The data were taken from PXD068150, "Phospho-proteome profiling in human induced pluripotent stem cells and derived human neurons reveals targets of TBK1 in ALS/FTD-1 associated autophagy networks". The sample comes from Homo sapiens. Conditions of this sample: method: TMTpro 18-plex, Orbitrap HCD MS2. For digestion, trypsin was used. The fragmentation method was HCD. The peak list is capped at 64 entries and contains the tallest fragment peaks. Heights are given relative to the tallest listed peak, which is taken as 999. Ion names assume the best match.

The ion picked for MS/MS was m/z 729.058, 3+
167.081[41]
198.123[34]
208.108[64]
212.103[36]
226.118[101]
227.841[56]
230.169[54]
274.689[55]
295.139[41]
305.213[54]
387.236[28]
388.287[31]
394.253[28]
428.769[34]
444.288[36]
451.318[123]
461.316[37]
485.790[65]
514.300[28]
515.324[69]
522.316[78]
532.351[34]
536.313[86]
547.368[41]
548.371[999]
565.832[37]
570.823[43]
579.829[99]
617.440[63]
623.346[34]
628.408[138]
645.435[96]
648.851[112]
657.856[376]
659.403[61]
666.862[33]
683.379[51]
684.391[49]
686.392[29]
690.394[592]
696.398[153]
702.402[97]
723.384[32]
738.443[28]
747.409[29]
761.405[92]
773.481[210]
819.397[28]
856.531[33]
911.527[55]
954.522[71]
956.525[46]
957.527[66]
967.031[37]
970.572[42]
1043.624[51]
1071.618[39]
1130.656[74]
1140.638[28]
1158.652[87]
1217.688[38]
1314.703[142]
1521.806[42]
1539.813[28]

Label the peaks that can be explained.
y1 +K(+304.21) at 451.318, y2 +P at 548.371, y2^2 at 274.689, y4 +PQ at 773.481, b1 +(+304.21)-R at 461.316, b2 +A at 532.351, b3 +L at 645.435, b5 +PN at 856.531, b5^2 at 428.769, b6 +N at 970.572, b6^2 at 485.790, b7 +T at 1071.618, b7^2 at 536.313, b8 +S at 1158.652, b8^2 at 579.829, b9^2 +S at 623.346, b12^2 +S(+79.97)PQ at 819.397, y3-NH3 at 659.403, b2-NH3 at 515.324, b3-NH3 at 628.408, b8-H2O at 1140.638, b8-H2O^2 at 570.823, b10-H3PO4 at 1314.703, b10-H3PO4^2 at 657.856, b12-H3PO4 at 1539.813, a3 at 617.440, a7 at 1043.624, a8 at 1130.656, p-H3PO4^3 at 696.398, p-NH3^3 at 723.384, int PQ-CO at 198.123, int PN at 212.103, int PQ at 226.118, tag ion at 305.213

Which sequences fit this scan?
  (+304.21)-RALPNNTSSS(+79.97)PQPK(+304.21): 0.98